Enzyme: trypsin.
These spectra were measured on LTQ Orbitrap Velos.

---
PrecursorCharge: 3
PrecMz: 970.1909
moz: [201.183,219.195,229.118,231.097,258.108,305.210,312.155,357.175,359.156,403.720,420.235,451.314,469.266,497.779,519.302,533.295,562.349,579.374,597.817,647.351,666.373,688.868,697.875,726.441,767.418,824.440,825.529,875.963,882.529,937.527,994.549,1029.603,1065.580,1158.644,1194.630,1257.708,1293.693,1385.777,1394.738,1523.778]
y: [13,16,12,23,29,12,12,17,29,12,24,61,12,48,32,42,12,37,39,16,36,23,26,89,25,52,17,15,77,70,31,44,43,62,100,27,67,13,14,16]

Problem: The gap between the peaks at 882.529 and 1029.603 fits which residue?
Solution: The separation is 147.074, consistent with phenylalanine (F) at residue mass 147.068.

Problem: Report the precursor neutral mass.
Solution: 2907.551 Da, found by subtracting 1.00728 from the m/z and multiplying the difference by 3.

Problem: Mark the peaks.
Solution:
451.314	y1
579.374	y2
726.441	y3
882.529	y5
1029.603	y6
1158.644	y7
1257.708	y8
1385.777	y9
420.235	b1
519.302	b2
666.373	b3
767.418	b4
824.440	b5
937.527	b6
994.549	b7
1065.580	b8
1194.630	b9
1293.693	b10
1394.738	b11
1523.778	b12
562.349	y2-NH3
229.118	internal-EV
231.097	internal-TE
258.108	internal-EQ
357.175	internal-EQV
359.156	internal-TEQ
305.210	whole tag

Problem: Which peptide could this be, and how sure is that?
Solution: (+304.21)-DVFTGIGAEVTEQVEFGVFQK(+304.21)
Certainty: 99%

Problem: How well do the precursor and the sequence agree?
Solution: The error is +1.0 ppm relative to the theoretical m/z of 970.1899.